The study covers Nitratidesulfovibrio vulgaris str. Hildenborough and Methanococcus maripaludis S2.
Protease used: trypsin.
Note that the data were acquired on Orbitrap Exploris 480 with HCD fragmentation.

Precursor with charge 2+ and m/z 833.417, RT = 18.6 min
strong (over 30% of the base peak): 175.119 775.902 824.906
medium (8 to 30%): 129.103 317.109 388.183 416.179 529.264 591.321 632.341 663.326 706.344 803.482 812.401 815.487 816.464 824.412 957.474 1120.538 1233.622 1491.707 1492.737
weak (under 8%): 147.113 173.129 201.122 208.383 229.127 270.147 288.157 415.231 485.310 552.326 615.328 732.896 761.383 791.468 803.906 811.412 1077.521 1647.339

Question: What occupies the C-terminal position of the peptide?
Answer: It is arginine (R).

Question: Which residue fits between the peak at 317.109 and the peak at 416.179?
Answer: Gap of 99.070 observed, consistent with residue mass 99.068 for valine (V).

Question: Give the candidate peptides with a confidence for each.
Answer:
* DSNVIYGREGITGER [0.99]

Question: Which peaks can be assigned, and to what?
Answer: 175.119 (y1), 632.341 (y6), 761.383 (y7), 775.902 (y14++), 317.109 (b3), 416.179 (b4), 529.264 (b5), 1491.707 (b14), 957.474 (y9-NH3), 1120.538 (y10-NH3), 1233.622 (y11-NH3), 388.183 (a4), 824.412 (p-H2O++), 824.906 (p-NH3++)

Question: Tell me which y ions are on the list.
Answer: y1, y6, y7 and y14.